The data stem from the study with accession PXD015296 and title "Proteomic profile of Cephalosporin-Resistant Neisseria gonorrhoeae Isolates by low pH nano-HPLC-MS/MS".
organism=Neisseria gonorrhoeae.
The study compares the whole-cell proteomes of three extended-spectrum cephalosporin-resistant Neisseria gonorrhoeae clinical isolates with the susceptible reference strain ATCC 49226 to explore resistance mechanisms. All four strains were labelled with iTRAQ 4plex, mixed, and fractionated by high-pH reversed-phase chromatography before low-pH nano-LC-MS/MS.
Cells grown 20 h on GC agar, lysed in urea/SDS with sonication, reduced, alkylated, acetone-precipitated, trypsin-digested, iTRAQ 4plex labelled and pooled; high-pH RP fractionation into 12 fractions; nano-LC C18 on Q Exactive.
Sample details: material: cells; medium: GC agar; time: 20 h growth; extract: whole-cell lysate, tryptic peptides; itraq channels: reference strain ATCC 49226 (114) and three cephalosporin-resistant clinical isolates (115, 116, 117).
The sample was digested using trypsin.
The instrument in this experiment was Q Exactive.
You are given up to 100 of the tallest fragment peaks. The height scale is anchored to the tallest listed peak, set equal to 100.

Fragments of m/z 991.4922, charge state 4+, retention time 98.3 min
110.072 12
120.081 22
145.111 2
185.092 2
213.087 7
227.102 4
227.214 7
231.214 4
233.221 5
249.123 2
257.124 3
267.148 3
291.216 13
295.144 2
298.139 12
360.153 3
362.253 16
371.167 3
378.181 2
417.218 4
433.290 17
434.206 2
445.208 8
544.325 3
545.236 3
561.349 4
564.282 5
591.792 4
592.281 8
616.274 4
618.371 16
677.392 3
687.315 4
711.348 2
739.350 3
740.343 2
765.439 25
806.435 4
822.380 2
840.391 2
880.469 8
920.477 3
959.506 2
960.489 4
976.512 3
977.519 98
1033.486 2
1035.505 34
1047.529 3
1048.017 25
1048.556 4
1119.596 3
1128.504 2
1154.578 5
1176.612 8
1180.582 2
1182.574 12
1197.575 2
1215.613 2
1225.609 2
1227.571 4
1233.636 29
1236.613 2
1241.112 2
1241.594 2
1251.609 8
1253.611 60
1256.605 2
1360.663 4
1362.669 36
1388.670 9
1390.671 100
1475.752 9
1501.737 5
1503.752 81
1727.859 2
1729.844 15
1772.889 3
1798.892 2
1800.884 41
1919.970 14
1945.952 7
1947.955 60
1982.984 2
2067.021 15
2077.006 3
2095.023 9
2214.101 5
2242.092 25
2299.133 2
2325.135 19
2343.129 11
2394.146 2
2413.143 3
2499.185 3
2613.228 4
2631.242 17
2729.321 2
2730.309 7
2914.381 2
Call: (itraq4)-MK(itraq4)EENDFAHIPEAFFFTSSNVGGAAPDFGQAAK(itraq4)
Conf.: confident, 99%
Lower-ranked matches: none in contention
Elemental formula: C171[13C]9H264N43[15N]3O53S
Precursor error: +2.2 ppm
Intensity explained: 89%
Bond coverage: 27 of 32
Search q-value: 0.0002
Marked peaks:
mz,ion
110.07,imm H
120.08,imm F
145.11,intact tag
185.09,int PD-CO
213.09,int PD
227.10,int PE
249.12,int FT
257.12,int GQA
267.15,int FF-CO
291.22,y1
295.14,int FF
298.14,int PEA
362.25,y2
433.29,y3
445.21,int PEAF
544.33,y4-NH3
545.24,int PDFGQ
561.35,y4
591.79,b7^2
592.28,int PEAFF
616.27,int PDFGQA
618.37,y5
677.39,b3
739.35,int PEAFFF
765.44,y6
806.44,b4
880.47,y7
920.48,b5
959.51,y8-H2O
960.49,y8-NH3
977.52,y8
1035.51,b6
1048.02,b15^2
1048.56,y9
1119.60,y10
1154.58,a7
1176.61,y11
1182.57,b7
1225.61,a8
1233.64,y12
1253.61,b8
1362.67,a9
1390.67,b9
1475.75,a10
1503.75,b10
1729.84,b12
1772.89,a13
1800.88,b13
1919.97,a14
1947.96,b14
2067.02,a15
2077.01,b15-H2O
2095.02,b15
2214.10,a16
2242.09,b16
2325.14,b17-H2O
2343.13,b17
2413.14,b18-NH3
2499.19,b19-H2O
2613.23,b20-H2O
2631.24,b20
2730.31,b21